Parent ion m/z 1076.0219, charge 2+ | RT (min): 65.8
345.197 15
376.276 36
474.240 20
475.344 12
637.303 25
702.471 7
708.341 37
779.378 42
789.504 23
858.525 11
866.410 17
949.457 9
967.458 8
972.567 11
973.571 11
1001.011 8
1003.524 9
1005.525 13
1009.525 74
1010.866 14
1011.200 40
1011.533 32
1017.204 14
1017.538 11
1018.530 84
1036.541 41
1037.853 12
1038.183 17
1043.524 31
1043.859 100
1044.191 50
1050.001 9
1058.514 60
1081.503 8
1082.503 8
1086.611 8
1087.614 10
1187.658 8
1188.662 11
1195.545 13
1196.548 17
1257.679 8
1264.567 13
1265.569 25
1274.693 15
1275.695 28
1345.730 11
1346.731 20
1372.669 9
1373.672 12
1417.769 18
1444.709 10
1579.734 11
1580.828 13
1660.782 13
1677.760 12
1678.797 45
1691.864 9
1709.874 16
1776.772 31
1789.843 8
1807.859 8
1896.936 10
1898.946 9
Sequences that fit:
* [+229.1629]-DEYAASTNNS[+79.9663]SNLVK[+229.1629]: 0.95
Formula: C82[13C]8H146N21[15N]2O35P
Calculated monoisotopic mass: 2150.0298 Da
Mass error: -0.3 ppm
Matched intensity: 32%
Backbone bonds with an ion: 13 of 14
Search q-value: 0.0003
Source protein: Major facilitator superfamily-related transporter, putative (PF3D7_1129900, Q8II64)
Species: Plasmodium falciparum
Measured neutral mass: 2150.029 Da
Order not shown by the fragments: N12-L13
Fragment annotation: 345.197 b1, 376.276 y1, 474.240 b2, 475.344 y2, 637.303 b3, 702.471 y4, 708.341 b4, 779.378 b5, 789.504 y5, 858.525 y6-H3PO4, 866.410 b6, 967.458 b7, 972.567 y7-H3PO4, 973.571 y7-H3PO4 M+1, 1081.503 b8, 1082.503 b8 M+1, 1086.611 y8-H3PO4, 1087.614 y8-H3PO4 M+1, 1187.658 y9-H3PO4, 1188.662 y9-H3PO4 M+1, 1195.545 b9, 1196.548 b9 M+1, 1264.567 b10-H3PO4, 1274.693 y10-H3PO4, 1345.730 y11-H3PO4, 1372.669 y10, 1373.672 y10 M+1, 1660.782 y13-NH3

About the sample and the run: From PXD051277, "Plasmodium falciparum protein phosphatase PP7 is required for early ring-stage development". The biological material was derived from Plasmodium falciparum 3D7. The sample: strain: 3D7 DiCre PP7-HA:loxP; material: schizonts (saponin-lysed parasite pellet); medium: RPMI 1640 with Albumax II in human erythrocytes; extract: SMOAC phosphopeptide enrichment, basic reversed-phase fractionation; tmt channels: vehicle (DMSO) vs rapamycin-induced PP7 disruption, 5 each; fraction: fraction 4. The enzyme used for digestion was trypsin. Recorded with CID fragmentation (instrument: Orbitrap Eclipse).